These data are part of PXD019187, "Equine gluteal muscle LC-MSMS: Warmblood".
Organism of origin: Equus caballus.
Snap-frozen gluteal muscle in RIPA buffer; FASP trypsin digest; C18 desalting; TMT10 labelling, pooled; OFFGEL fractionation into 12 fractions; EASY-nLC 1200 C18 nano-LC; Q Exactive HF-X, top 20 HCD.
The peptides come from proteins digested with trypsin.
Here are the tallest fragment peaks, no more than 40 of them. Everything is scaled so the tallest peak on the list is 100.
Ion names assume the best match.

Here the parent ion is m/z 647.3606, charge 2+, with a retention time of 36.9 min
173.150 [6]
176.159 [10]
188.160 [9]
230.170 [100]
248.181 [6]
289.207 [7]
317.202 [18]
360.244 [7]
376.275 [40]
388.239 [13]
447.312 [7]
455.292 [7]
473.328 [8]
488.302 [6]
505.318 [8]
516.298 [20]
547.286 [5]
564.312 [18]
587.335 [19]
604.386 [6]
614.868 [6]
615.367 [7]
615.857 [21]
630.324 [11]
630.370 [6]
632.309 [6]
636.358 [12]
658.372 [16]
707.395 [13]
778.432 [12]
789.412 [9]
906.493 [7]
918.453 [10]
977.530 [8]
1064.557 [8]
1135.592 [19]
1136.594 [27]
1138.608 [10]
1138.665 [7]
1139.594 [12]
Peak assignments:
  376.275 y1
  505.318 y2
  636.358 y3
  707.395 y4
  778.432 y5
  906.493 y6
  977.530 y7
  317.202 b1
  388.239 b2
  516.298 b3
  587.335 b4
  658.372 b5
  789.412 b6
  918.453 b7
  289.207 a1
  360.244 a2
  488.302 a3
  230.170 cleaved tag
Rank 1: [TMT6plex]-SAQAAMEK[TMT6plex]
Reliability: 99%
Molecular formula: C49[13C]8H98N12[15N]2O17S; Error: -7.5 ppm; Matched intensity: 59%; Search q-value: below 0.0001; From protein: Delta(3,5)-Delta(2,4)-dienoyl-CoA isomerase, mitochondrial (ECH1, F6S8M6); Protein's organism: Equus caballus; Residues the ladder does not order: none